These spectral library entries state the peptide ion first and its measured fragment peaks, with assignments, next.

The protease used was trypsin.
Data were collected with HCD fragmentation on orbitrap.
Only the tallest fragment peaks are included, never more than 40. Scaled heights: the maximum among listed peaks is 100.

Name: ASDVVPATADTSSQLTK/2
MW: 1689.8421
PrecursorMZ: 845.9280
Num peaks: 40
136.075 9
141.102 7 internal-PA-CO
147.112 3 y1
169.097 11 internal-PA
171.112 7
187.107 12 internal-DV-CO
215.103 6 internal-DV
248.161 8 y2
256.092 19 b3-H2O
270.145 3 internal-PAT
274.102 59 b3
286.103 11
302.134 10 internal-SDV
327.165 6
328.150 7
345.176 51 a4
361.242 5 y3
373.171 61 b4
401.204 5 internal-SDVV
427.216 6
444.246 14 a5
454.227 3 b5-H2O
456.208 6 internal-PATAD
472.240 10 b5
576.333 6 y5
601.303 3 y12-H2O++
610.307 13 y12++
663.359 7 y6
764.412 8 y7
832.479 3
841.369 5
859.383 5
879.429 7 y8
950.464 6 y9
1020.538 5
1051.522 11 y10
1122.543 7 y11
1201.596 6 y12-H2O
1219.616 100 y12
1318.671 6 y13
Match confidence: secure, 99%

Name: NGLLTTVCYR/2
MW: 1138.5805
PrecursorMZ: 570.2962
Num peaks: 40
120.081 36
128.107 14
129.102 14
136.076 25 Y immonium
152.020 14
171.113 14
172.072 46 b2
173.128 43
175.119 26 y1
193.097 14
199.180 21
201.124 36
226.462 15
234.146 14
242.150 19
268.130 19 b3-NH3
285.156 66 b3
300.155 30
377.218 18
383.156 18
392.742 14
459.269 16
462.255 14
530.255 18
540.259 14 y4
561.320 22
572.350 16
628.341 97
641.308 30 y5
660.397 38
687.374 24
741.426 35
742.353 91 y6
759.455 22
784.484 20
840.493 16
855.437 100 y7
912.521 16
938.464 38
1026.570 14
Match confidence: secure, 99%